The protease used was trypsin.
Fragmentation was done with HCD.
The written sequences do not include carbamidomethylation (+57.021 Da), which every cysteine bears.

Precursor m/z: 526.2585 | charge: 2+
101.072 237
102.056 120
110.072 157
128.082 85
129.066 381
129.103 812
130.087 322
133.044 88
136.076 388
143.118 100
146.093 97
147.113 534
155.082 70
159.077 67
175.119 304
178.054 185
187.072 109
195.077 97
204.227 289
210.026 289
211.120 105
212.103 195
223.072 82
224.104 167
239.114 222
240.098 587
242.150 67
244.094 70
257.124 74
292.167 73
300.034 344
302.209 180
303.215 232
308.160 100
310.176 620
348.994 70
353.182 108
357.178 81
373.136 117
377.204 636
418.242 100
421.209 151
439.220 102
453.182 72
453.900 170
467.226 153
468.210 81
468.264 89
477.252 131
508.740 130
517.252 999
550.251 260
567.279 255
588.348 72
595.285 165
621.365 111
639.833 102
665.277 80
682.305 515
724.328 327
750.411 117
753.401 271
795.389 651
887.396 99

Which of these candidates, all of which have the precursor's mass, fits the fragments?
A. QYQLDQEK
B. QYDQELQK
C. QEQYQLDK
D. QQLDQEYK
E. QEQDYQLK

D: QQLDQEYK. b and y ions with a match: 1 for A, 1 for B, 1 for C, 7 for D and 1 for E.

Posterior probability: 99%
Peak annotations: 517.252 = precursor-H2O++ | 129.103 = y1-H2O+ | 795.389 = y6+ | 310.176 = y2+ | 240.098 = b2-NH3+ | 147.113 = y1+ | 682.305 = y5+ | 136.076 = imm Y | 724.328 = b6-H2O+ | 130.087 = y1-NH3+ | 550.251 = y4-NH3+ | 567.279 = y4+ | 101.072 = a1+ | 239.114 = b2-H2O+ | 595.285 = b5-H2O+ | 467.226 = b4-H2O+ | 421.209 = y3-H2O+ | 102.056 = imm E | 373.136 = int(DQE) | 353.182 = b3-NH3+ | 439.220 = y3+ | 887.396 = b7-H2O+ | 468.210 = b4-NH3+ | 357.178 = int(QLD) | 665.277 = y5-NH3+ | 257.124 = b2+ | 292.167 = y2-H2O+ | 244.094 = int(DQ) | 242.150 = int(QL)